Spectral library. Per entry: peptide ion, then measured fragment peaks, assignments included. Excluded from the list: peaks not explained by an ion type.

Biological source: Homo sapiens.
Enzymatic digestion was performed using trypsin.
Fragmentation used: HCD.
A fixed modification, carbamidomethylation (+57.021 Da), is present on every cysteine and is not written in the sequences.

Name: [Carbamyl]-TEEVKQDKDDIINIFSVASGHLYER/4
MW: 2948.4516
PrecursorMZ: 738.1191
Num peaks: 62
120.080 279 immonium F
136.075 47 immonium Y
145.060 103 b1
159.112 90 internal SV-CO
175.118 242 y1
187.106 64 internal SV
199.179 172 internal II-CO
200.138 373 internal IN-CO
201.122 107 internal EV-CO
207.112 49 internal FS-CO
217.096 52 internal FS-H2O
227.175 69 internal II
228.133 438 internal IN
228.169 62 internal VK
229.117 77 internal EV
231.096 172 internal EE-CO
233.164 73 internal IF-CO
235.106 99 internal FS
256.091 311 b2-H2O
258.143 72 internal SVA
259.091 112 internal EE
261.158 53 internal IF
304.159 60 y2
341.216 147 internal IIN
344.144 77 internal DDI
359.186 164 y5(2+)
372.187 49 internal KQD
375.201 81 internal NIF
387.696 110 y6(2+)
403.143 317 b3
431.211 140 y7(2+)
466.729 189 y8(2+)
467.223 291 y3
502.208 84 b4
516.263 86 y9(2+)
516.765 94 y9(2+)+i
558.757 113 b9(2+)
559.780 211 y10(2+)
580.306 300 y4
607.758 90 b10-NH3(2+)
616.272 247 b10(2+)
633.313 337 y11(2+)
672.812 59 b11(2+)
689.855 48 y12(2+)
690.357 77 y12(2+)+i
717.363 175 y5
729.353 46 b12(2+)
729.849 64 b12(2+)+i
746.876 92 y13(2+)
758.361 57 b6
774.385 365 y6
777.867 61 b13-NH3(2+)
786.377 118 b13(2+)
861.416 722 y7
873.391 55 b7
915.429 55 y8-NH3
932.453 999 y8
1031.521 313 y9
1118.552 572 y10
1265.619 459 y11
1378.701 61 y12
1492.750 63 y13
Est. probability: 0.99

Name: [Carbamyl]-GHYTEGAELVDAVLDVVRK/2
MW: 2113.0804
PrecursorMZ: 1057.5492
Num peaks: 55
129.102 54 y1-H2O
136.075 36 immonium Y
147.112 18 y1
210.097 174 a2
215.138 27 internal EL-CO
238.092 999 b2
243.133 18 internal EL
265.118 28 internal YT
273.133 39 internal HY-CO
286.187 19 y2-NH3
301.128 86 internal HY
303.211 39 y2
373.159 136 a3
401.154 445 b3
402.280 42 y3
474.208 27 a4
484.190 154 b4-H2O
484.322 23 y4-NH3
501.347 280 y4
502.201 245 b4
603.250 25 a5
613.232 115 b5-H2O
616.373 87 y5
631.242 105 b5
688.263 123 b6
729.456 91 y6
759.301 97 b7
828.526 52 y7
882.533 18 y8-NH3
888.344 133 b8
899.562 383 y8
939.000 18 y17(2+)
999.020 31 y18-NH3(2+)
1001.428 55 b9
1007.525 48 y18(2+)
1008.029 66 y18(2+)+i
1014.588 195 y9
1048.533 24 p-H2O(2+)
1049.027 72 p-NH3(2+)
1100.488 25 b10
1113.657 168 y10
1215.519 28 b11
1226.738 198 y11
1337.763 35 y12-H2O
1355.776 203 y12
1426.821 124 y13
1465.820 25 y14-H2O
1483.838 393 y14
1594.868 31 y15-H2O
1612.882 233 y15
1695.914 21 y16-H2O
1696.908 38 y16-NH3
1713.927 352 y16
1859.957 20 y17-NH3
1876.986 148 y17
Est. probability: 0.99